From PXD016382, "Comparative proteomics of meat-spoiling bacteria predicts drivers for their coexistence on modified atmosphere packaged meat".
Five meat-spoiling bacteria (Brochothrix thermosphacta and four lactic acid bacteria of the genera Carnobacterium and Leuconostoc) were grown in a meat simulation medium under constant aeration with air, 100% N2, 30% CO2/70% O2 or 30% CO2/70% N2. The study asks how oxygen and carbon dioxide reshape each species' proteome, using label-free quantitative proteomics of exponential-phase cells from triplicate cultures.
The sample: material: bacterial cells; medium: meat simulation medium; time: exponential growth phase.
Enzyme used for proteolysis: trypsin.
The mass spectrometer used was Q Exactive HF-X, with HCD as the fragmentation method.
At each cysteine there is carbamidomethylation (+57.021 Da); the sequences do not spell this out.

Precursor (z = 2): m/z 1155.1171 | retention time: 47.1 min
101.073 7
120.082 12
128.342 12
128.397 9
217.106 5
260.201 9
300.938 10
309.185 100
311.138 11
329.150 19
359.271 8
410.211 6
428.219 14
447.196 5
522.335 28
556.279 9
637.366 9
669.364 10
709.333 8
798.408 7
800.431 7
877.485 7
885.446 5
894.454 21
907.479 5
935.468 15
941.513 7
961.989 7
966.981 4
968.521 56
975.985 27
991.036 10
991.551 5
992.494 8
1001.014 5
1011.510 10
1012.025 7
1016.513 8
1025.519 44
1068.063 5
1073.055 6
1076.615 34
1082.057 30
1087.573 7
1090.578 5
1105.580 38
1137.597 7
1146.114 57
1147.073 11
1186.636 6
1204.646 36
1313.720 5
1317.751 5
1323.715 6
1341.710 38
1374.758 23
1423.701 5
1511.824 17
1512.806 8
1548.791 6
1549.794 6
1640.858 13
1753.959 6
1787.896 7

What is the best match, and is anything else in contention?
{"EAQVQIEHGLVHPAYDYVLK": 0.99}

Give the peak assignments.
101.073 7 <immonium Q>
120.082 12 <?>
128.342 12 <?>
128.397 9 <?>
217.106 5 <?>
260.201 9 <y2>
300.938 10 <?>
309.185 100 <?>
311.138 11 <b3-18>
329.150 19 <b3>
359.271 8 <y3>
410.211 6 <b4-18>
428.219 14 <b4>
447.196 5 <PAYD internal>
522.335 28 <y4>
556.279 9 <b5>
637.366 9 <y5>
669.364 10 <b6>
709.333 8 <PAYDYV internal>
798.408 7 <b7>
800.431 7 <y6>
877.485 7 <y15^2>
885.446 5 <b16-18^2>
894.454 21 <b16^2>
907.479 5 <a8>
935.468 15 <b8>
941.513 7 <y16^2>
961.989 7 <?>
966.981 4 <b17-18^2>
968.521 56 <y8>
975.985 27 <b17^2>
991.036 10 <y17^2>
991.551 5 <?>
992.494 8 <b9>
1001.014 5 <?>
1011.510 10 <?>
1012.025 7 <?>
1016.513 8 <b18-18^2>
1025.519 44 <b18^2>
1068.063 5 <?>
1073.055 6 <b19-18^2>
1076.615 34 <?>
1082.057 30 <b19^2>
1087.573 7 <b10-18>
1090.578 5 <?>
1105.580 38 <b10>
1137.597 7 <?>
1146.114 57 <precursor-18^2>
1147.073 11 <?>
1186.636 6 <b11-18>
1204.646 36 <b11>
1313.720 5 <a12>
1317.751 5 <y11>
1323.715 6 <b12-18>
1341.710 38 <b12>
1374.758 23 <y12>
1423.701 5 <?>
1511.824 17 <y13>
1512.806 8 <?>
1548.791 6 <?>
1549.794 6 <?>
1640.858 13 <y14>
1753.959 6 <y15>
1787.896 7 <b16>